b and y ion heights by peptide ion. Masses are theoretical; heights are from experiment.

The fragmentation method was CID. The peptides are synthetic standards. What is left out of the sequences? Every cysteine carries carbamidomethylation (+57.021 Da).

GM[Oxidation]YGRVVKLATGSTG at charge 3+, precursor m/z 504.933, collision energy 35
177.09=1 y2;
205.06=1 b2;
264.12=1 y3;
291.13=1 b5 2+;
321.14=1 y4;
340.66=1 b6 2+;
367.71=1 y8 2+;
368.13=1 b3;
390.20=1 b7 2+;
417.24=1 y9 2+;
422.19=1 y5;
454.24=1 b8 2+;
493.23=100 y6;
510.79=1 b9 2+;
546.31=2 b10 2+;
573.34=1 y12 2+;
581.25=1 b5;
596.83=3 b11 2+;
606.31=1 y7;
625.34=2 b12 2+;
654.87=4 y13 2+;
668.86=14 b13 2+;
680.32=1 b6;
719.38=2 b14 2+;
728.38=1 y14 2+;
734.40=1 y8;
779.39=1 b7;
833.47=1 y9;
907.48=1 b8;
932.54=1 y10;
1091.60=1 b10

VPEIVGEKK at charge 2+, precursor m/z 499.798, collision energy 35
147.11=1 y1;
197.13=3 b2;
275.21=10 y2;
280.67=1 y5 2+;
326.17=4 b3;
337.22=1 y6 2+;
401.74=3 y7 2+;
404.25=1 y3;
439.26=6 b4;
450.26=100 y8 2+;
461.27=8 y4;
538.32=4 b5;
560.34=9 y5;
595.34=1 b6;
673.42=8 y6;
724.39=13 b7;
802.47=12 y7;
852.48=6 b8;
899.52=5 y8

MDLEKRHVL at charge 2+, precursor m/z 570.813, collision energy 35
231.17=3 y2;
247.07=7 b2;
262.67=1 y4 2+;
309.15=1 b5 2+;
326.72=6 y5 2+;
360.16=6 b3;
368.23=9 y3;
387.20=1 b6 2+;
391.24=7 y6 2+;
447.78=75 y7 2+;
455.73=13 b7 2+;
489.20=7 b4;
505.27=100 b8 2+;
505.29=100 y8 2+;
524.33=12 y4;
617.30=1 b5;
652.43=20 y5;
773.40=5 b6;
781.47=8 y6;
894.55=3 y7;
910.46=5 b7;
1009.52=2 b8;
1009.58=2 y8